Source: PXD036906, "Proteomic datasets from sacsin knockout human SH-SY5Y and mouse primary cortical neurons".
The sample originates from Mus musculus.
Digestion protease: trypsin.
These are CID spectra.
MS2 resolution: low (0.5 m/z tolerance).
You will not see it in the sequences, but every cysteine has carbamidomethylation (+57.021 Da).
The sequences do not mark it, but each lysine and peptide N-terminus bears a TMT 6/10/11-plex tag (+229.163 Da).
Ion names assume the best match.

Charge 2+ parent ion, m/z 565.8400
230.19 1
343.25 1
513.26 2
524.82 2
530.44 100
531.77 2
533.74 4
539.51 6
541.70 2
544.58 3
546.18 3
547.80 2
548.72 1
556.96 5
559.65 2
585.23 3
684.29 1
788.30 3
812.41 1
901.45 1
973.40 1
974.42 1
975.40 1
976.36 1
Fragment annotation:
y5 546.18
p-18^2 556.96
b3 585.23
y7 788.30
b5 812.41
Candidates, best first:
1) LLEVQGSR 65%